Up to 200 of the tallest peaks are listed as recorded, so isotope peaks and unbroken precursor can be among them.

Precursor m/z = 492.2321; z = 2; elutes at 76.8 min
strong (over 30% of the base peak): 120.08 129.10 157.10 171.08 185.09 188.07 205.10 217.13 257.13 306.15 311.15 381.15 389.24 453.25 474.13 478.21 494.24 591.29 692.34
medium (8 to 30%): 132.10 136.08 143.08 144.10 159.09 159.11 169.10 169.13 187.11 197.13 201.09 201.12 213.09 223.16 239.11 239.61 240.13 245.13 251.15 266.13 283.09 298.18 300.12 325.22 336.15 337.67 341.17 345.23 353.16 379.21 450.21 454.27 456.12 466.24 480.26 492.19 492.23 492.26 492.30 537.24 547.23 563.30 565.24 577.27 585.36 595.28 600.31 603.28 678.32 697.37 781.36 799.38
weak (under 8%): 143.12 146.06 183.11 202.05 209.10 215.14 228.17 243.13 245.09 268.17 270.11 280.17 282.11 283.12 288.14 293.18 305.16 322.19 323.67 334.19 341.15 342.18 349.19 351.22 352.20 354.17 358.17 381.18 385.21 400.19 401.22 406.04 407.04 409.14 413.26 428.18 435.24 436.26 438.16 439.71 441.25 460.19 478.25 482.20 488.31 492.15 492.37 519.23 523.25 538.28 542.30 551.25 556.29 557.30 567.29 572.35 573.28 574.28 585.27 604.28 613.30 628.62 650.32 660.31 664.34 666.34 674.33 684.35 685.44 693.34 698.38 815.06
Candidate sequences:
#1 SPDGAHLTW (prob. 0.99)
Chemical formula: C44H62N12O14; Precursor mass error: -1.2 ppm; Cleavages seen: 6 of 8; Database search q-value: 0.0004; Protein: Host cell factor 1 (HCFC1, P51610); Position in protein: 1902-1910; Protein's organism: Homo sapiens; Neutral mass: 982.450 Da; Stretches of unproven order: S1-P2, G4-A5
Peaks accounted for: a2 (157.10), imm. W (159.09), b2 (185.09), y1 (205.10), b3-18 (282.11), b6^2 (283.12), y2-18 (288.14), b3 (300.12), y5-18^2 (305.16), y2 (306.15), b8-18^2 (381.18), a5 (400.19), y3-18 (401.22), b5 (428.18), y8-18^2 (439.71), precursor^2 (492.23), a6 (537.24), y4-18 (538.28), b6-18 (547.23), y4 (556.29), y4 M+1 (557.30), b6 (565.24), a7 (650.32), b7-18 (660.31), y6-18 (666.34), b7 (678.32), y6 (684.35), y7-18 (781.36), y7 (799.38)

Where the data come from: Taxon: Homo sapiens. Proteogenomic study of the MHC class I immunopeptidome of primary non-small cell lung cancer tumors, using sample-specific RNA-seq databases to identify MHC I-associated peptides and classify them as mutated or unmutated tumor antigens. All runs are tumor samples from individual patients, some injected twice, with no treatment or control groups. Enzyme: none (no digestion step). These spectra were measured on orbitrap.